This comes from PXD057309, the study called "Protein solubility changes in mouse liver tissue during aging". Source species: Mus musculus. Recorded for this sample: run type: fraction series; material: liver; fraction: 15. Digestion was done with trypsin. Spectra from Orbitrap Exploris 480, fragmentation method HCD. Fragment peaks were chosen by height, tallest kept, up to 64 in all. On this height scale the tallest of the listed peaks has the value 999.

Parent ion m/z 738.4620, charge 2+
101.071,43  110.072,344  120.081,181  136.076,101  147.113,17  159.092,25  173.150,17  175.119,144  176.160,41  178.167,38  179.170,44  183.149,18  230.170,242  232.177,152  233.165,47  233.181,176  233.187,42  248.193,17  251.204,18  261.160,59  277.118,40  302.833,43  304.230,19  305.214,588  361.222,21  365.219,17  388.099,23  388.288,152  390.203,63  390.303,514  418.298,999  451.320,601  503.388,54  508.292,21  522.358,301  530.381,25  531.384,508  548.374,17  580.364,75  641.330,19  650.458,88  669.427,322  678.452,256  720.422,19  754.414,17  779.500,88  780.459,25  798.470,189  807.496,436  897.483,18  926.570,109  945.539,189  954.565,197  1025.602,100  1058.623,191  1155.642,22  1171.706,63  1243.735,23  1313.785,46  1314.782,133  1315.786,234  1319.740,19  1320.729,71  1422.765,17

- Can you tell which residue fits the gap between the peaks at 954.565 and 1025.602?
  The gap comes to 71.037. The residue that fits is alanine (A), residue mass 71.037.

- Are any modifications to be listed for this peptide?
  Modified: yes (a TMTpro tag on the N-terminus and a TMTpro tag on K7).

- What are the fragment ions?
  120.08 immonium F
233.17 int. LF-28
261.16 int. LF
277.12 int. FE
305.21 cleaved tag
390.20 int. LFE
390.30 a1
418.30 b1
451.32 y1
503.39 a2
522.36 y2
531.38 b2
650.46 a3
669.43 y3
678.45 b3
779.50 a4
780.46 y4-18
798.47 y4
807.50 b4
926.57 a5
945.54 y5
954.57 b5
1025.60 b6
1058.62 y6

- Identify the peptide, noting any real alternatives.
  [TMTpro]-ILFEFAK[TMTpro]
ID confidence: confident, 99%

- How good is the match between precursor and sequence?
  The expected m/z is 738.4595, making the error +3.4 ppm.

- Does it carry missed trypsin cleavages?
  Count: 0.